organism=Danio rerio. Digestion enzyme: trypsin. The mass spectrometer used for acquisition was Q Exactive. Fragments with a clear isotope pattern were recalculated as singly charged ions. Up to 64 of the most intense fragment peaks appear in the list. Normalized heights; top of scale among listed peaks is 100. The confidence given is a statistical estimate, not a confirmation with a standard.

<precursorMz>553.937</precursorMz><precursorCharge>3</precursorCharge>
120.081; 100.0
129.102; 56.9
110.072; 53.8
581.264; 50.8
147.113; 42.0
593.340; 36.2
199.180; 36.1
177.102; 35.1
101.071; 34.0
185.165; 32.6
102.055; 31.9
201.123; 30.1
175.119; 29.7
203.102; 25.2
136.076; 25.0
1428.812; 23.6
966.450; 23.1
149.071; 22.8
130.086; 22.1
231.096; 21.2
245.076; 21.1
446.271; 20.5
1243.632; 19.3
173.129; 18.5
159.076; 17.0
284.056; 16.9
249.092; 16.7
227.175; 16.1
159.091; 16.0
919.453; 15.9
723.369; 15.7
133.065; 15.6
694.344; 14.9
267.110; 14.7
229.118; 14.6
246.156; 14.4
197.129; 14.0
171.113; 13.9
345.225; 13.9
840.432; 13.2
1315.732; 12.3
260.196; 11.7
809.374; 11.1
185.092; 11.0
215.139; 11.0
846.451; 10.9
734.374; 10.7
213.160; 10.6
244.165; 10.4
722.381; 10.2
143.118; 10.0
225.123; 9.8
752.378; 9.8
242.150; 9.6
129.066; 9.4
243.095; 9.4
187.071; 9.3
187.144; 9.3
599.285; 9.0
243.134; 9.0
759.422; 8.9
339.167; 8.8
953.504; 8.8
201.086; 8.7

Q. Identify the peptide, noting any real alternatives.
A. HEGSGLIDEEFTVAR
Certainty: high

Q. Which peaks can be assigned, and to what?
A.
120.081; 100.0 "imm(F)"
129.102; 56.9 "n/a"
110.072; 53.8 "imm(H)"
581.264; 50.8 "b6"
147.113; 42.0 "n/a"
593.340; 36.2 "y5"
199.180; 36.1 "n/a"
177.102; 35.1 "n/a"
101.071; 34.0 "n/a"
185.165; 32.6 "n/a"
102.055; 31.9 "imm(E)"
201.123; 30.1 "n/a"
175.119; 29.7 "y1"
203.102; 25.2 "n/a"
136.076; 25.0 "n/a"
1428.812; 23.6 "n/a"
966.450; 23.1 "y8"
149.071; 22.8 "n/a"
130.086; 22.1 "n/a"
231.096; 21.2 "n/a"
245.076; 21.1 "n/a"
446.271; 20.5 "y4"
1243.632; 19.3 "n/a"
173.129; 18.5 "n/a"
159.076; 17.0 "n/a"
284.056; 16.9 "n/a"
249.092; 16.7 "n/a"
227.175; 16.1 "n/a"
159.091; 16.0 "n/a"
919.453; 15.9 "n/a"
723.369; 15.7 "n/a"
133.065; 15.6 "n/a"
694.344; 14.9 "b7"
267.110; 14.7 "b2"
229.118; 14.6 "n/a"
246.156; 14.4 "y2"
197.129; 14.0 "n/a"
171.113; 13.9 "n/a"
345.225; 13.9 "y3"
840.432; 13.2 "n/a"
1315.732; 12.3 "n/a"
260.196; 11.7 "n/a"
809.374; 11.1 "b8"
185.092; 11.0 "n/a"
215.139; 11.0 "n/a"
846.451; 10.9 "n/a"
734.374; 10.7 "n/a"
213.160; 10.6 "n/a"
244.165; 10.4 "n/a"
722.381; 10.2 "y6"
143.118; 10.0 "n/a"
225.123; 9.8 "n/a"
752.378; 9.8 "n/a"
242.150; 9.6 "n/a"
129.066; 9.4 "n/a"
243.095; 9.4 "n/a"
187.071; 9.3 "n/a"
187.144; 9.3 "n/a"
599.285; 9.0 "n/a"
243.134; 9.0 "n/a"
759.422; 8.9 "n/a"
339.167; 8.8 "n/a"
953.504; 8.8 "n/a"
201.086; 8.7 "n/a"

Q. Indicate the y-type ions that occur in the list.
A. y1, y2, y3, y4, y5, y6 and y8.

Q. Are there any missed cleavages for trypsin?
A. Missed cleavages: none.

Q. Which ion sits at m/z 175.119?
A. For m/z 175.119, the assignment is y1: the last residue (R), charge 1+.